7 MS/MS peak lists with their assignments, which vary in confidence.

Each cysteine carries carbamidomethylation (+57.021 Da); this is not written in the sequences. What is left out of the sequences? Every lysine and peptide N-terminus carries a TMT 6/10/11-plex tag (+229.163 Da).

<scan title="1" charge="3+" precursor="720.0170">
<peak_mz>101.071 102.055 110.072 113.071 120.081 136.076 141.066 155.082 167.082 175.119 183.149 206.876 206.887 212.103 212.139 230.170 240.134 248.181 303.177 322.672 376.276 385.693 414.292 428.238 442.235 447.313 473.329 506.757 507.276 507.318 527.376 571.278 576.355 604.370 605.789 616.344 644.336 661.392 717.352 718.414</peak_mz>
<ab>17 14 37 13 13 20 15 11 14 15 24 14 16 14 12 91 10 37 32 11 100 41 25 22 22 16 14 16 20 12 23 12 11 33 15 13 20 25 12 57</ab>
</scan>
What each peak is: none
Top candidate: unknown

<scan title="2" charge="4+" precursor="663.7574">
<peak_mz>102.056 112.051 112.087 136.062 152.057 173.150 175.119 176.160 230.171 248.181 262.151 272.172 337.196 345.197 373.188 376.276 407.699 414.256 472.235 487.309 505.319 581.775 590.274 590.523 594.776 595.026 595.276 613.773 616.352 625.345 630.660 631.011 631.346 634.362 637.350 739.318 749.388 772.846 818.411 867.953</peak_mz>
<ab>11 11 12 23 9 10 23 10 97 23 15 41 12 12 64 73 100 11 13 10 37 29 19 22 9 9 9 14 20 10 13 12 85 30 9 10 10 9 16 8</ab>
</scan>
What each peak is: 376.276 = y1; 505.319 = y2; 634.362 = y3; 749.388 = y4; 345.197 = b1; 373.188 = b4^2+; 487.309 = y2-H2O; 616.352 = y3-H2O; 818.411 = y5-H3PO4; 407.699 = b5-H3PO4^2+; 102.056 = imm. E; 112.087 = imm. R-NH3; 230.171 = intact tag
Top candidate: DREDS(ph)PERCS(ph)DS(ph)DEEK (confident)
Theoretical neutral mass: 2650.9902 Da | Backbone bonds with an ion: 6 of 15

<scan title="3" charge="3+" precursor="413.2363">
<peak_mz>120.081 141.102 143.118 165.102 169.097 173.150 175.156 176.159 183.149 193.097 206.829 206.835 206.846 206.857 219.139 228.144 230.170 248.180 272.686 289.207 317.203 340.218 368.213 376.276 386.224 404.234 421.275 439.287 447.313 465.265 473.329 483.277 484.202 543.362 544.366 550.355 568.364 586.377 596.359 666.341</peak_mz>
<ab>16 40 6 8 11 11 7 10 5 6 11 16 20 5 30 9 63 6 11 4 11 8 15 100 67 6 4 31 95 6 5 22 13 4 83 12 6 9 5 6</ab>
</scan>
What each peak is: 376.276 = y1; 447.313 = y2; 544.366 = y3; 272.686 = y3^2+; 317.203 = b1; 484.202 = b2; 386.224 = b2-H3PO4; 483.277 = b3-H3PO4; 596.359 = b4-H3PO4; 289.207 = a1; 141.102 = PA-CO internal; 169.097 = PA internal; 230.170 = intact tag
Top candidate: SS(ph)PLPAK (confident)
Theoretical neutral mass: 1236.6885 Da | Backbone bonds with an ion: 5 of 6

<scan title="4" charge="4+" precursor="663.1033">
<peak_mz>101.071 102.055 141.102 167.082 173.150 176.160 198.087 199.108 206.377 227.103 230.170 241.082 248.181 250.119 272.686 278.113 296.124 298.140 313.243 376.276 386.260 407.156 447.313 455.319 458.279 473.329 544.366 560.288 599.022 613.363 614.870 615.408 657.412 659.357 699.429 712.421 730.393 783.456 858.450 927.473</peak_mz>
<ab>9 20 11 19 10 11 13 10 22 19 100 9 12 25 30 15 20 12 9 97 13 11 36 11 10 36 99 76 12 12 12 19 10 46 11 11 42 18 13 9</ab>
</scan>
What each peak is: 376.276 = y1; 447.313 = y2; 544.366 = y3; 272.686 = y3^2+; 615.408 = y4; 699.429 = y9^2+; 560.288 = b3; 659.357 = b4; 730.393 = b5; 858.450 = b6; 927.473 = b7-H3PO4; 199.108 = PE-CO internal; 227.103 = PE internal; 298.140 = PEA internal; 455.319 = PK internal; 712.421 = PKQE internal; 783.456 = PKQEA internal; 101.071 = imm. Q; 102.055 = imm. E; 230.170 = intact tag
Top candidate: NTDVAQS(ph)PEAPKQEAPAK as its M+1 isotope (confident)
Theoretical neutral mass: 2647.3827 Da | Backbone bonds with an ion: 9 of 17

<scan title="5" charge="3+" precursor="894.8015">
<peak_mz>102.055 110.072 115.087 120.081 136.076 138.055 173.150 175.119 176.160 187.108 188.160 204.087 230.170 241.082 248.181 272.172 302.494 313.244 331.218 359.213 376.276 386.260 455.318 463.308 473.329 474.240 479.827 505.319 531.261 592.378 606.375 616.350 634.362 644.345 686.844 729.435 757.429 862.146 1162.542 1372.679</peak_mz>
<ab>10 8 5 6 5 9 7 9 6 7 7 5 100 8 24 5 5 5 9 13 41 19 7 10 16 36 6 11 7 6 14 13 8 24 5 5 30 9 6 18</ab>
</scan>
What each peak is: none
Top candidate: not identified

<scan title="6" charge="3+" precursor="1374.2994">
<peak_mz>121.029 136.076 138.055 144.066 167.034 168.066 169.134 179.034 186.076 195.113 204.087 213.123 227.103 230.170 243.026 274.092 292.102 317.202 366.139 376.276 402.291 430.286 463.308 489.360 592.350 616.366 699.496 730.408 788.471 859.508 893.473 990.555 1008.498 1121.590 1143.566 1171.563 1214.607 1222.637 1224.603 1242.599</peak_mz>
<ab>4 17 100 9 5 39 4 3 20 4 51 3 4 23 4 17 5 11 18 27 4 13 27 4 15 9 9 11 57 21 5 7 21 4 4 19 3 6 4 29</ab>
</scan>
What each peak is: 376.276 = y1; 463.308 = y2; 592.350 = y3; 788.471 = y5; 859.508 = y6; 990.555 = y7; 1121.590 = y8; 1222.637 = y9; 317.202 = b1; 430.286 = b2; 616.366 = b3; 730.408 = b4; 893.473 = b5; 1008.498 = b6; 1171.563 = b7; 1242.599 = b8; 402.291 = a2; 1143.566 = a7; 1214.607 = a8; 195.113 = PP internal; 227.103 = PE internal; 136.076 = imm. Y; 230.170 = intact tag
Top candidate: SLWNYDYAPPPPPEQCLS(ph)DDEITMMAPVESK as its M+2 isotope (fairly confident)
Theoretical neutral mass: 4117.8806 Da | Backbone bonds with an ion: 16 of 30

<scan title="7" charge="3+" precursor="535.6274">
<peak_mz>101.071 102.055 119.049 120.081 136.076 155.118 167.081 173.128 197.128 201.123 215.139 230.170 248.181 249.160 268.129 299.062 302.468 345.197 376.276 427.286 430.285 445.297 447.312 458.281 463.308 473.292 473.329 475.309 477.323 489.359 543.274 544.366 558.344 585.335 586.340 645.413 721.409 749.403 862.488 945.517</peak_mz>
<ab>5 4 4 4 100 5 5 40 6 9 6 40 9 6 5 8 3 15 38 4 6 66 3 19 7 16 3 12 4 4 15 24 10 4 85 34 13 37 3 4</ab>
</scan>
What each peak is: 376.276 = y1; 543.274 = y2; 345.197 = b1; 458.281 = b2; 586.340 = b3; 749.403 = b4; 862.488 = b5; 445.297 = y2-H3PO4; 544.366 = y3-H3PO4; 645.413 = y4-H3PO4; 945.517 = b6-H2O; 430.285 = a2; 558.344 = a3; 721.409 = a4; 173.128 = TV-CO internal; 197.128 = IT-H2O internal; 201.123 = TV internal; 215.139 = IT internal; 101.071 = imm. Q; 136.076 = imm. Y; 230.170 = intact tag
Top candidate: DLQYITVS(ph)K (confident)
Theoretical neutral mass: 1603.8628 Da | Backbone bonds with an ion: 7 of 8

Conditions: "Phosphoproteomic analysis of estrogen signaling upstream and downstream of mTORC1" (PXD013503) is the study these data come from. The specimen is from Homo sapiens. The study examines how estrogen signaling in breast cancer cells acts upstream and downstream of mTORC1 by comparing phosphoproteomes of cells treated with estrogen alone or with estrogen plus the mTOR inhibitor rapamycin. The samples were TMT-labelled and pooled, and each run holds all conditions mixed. The mass spectrometer used for acquisition was Q Exactive.